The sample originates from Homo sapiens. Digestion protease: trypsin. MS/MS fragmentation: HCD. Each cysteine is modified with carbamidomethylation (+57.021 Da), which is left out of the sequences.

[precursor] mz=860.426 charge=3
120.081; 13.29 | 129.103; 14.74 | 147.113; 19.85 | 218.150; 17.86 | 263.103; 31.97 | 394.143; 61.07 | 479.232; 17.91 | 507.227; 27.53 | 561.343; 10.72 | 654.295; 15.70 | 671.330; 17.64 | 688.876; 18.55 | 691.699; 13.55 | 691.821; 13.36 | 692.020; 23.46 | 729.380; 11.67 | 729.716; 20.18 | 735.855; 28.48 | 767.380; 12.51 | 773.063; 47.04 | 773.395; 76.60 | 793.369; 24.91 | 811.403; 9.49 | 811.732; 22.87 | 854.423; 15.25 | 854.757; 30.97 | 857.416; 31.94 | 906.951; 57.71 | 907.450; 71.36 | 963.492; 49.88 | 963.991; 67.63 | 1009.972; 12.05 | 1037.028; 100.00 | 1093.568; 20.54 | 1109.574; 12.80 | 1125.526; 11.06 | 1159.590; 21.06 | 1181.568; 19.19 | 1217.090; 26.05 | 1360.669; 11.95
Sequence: FDMIFIVKDEHNEERDVMLAK [firm, 99%]
Mods: none
Theoretical neutral mass: 2578.2560 Da
Cleavages seen: 13 of 20
Organism: Homo sapiens
Order not shown by the fragments: H11-D16, V17-L19
Assignments: immonium F (120.081), y1-H2O (129.103), y1 (147.113), y2 (218.150), b2 (263.103), b3 (394.143), a4 (479.232), b4 (507.227), y5 (561.343), b5 (654.295), y11++ (671.330), y18+++ (729.380), y18+++ iso1 (729.716), y12++ (735.855), b6 (767.380), y19+++ (773.063), y19+++ iso1 (773.395), y13++ (793.369), y20+++ (811.403), y20+++ iso1 (811.732), p-H2O+++ (854.423), p-NH3+++ (854.757), y14++ (857.416), y15++ (906.951), y15++ iso1 (907.450), y16++ (963.492), y16++ iso1 (963.991), b16++ (1009.972), y17++ (1037.028), y18++ (1093.568), b9 (1109.574), b19++ (1181.568), b20++ (1217.090)